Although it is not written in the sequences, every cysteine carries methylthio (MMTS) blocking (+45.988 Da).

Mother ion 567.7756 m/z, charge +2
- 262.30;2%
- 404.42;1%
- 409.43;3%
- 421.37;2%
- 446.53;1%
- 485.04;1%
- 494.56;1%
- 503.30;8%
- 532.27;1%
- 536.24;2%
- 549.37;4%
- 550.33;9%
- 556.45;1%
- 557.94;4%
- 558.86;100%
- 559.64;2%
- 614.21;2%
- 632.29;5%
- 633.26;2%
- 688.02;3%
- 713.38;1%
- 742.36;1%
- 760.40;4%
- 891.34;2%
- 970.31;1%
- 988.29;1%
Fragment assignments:
m/z 760.40: y6
m/z 503.30: y4 or b4
m/z 558.86: precursor-18^2+
ID: ENMKEVQEK
ID confidence: firm, 99%
Mods: none
Calculated monoisotopic mass: 1133.5387 Da
Explained intensity: 68%
Bond coverage: 1 of 8
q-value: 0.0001
Species: Bemisia tabaci
Measured neutral mass: 1133.537 Da
Residues the ladder does not order: E1-M3, K4-K9

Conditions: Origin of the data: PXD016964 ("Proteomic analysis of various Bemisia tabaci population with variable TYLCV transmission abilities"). Sample species: Bemisia tabaci. Experimental condition: material: whole adult insects; medium: cotton seedlings. Protease used: trypsin. The instrument was LTQ Orbitrap Velos. The fragment scans are low resolution (about ±0.5 m/z).